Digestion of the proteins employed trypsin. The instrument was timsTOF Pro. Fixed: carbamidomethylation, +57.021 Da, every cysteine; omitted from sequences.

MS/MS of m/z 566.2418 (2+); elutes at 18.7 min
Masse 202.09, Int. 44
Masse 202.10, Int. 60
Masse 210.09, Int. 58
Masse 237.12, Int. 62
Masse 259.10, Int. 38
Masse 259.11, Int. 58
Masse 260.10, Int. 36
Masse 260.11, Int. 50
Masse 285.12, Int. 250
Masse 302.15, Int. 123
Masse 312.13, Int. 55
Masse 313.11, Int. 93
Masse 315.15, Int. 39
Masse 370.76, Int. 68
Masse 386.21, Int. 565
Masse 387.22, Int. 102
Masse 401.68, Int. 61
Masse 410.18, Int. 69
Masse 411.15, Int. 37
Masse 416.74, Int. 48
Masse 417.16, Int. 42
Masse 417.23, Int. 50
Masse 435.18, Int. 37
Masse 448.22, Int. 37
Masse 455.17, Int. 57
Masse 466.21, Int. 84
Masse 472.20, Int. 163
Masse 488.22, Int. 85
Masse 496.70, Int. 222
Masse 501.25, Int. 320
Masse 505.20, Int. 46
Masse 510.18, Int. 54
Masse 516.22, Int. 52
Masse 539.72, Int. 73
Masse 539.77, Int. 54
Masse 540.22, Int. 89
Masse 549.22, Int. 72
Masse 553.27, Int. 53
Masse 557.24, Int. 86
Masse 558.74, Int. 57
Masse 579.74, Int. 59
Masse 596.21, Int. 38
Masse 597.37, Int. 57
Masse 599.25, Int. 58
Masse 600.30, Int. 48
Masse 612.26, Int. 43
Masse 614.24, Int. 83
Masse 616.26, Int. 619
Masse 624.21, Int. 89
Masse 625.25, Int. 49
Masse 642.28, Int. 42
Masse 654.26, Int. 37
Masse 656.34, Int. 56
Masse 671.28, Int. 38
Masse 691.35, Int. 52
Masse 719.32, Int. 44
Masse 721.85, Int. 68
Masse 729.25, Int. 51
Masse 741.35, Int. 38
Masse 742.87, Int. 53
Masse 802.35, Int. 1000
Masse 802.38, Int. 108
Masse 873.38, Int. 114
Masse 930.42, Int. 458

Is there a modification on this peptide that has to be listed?
No, nothing to report.

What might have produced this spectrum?
SNGAWDDPNR
Chance of being right: 99%

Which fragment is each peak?
y6 at 802.35; y5 at 616.26; y3 at 386.21; y8 at 930.42; y4 at 501.25; y7 at 873.38; b4-NH3 at 313.11; p-H2O²⁺ at 557.24; a5 at 488.22; y6²⁺ at 401.68; y5-NH3 at 599.25; b4-H2O at 312.13; b5 at 516.22; b7-NH3 at 729.25; b2 at 202.09; b3 at 259.10

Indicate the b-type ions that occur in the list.
b2, b3 and b5.

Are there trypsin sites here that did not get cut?
No missed cleavages.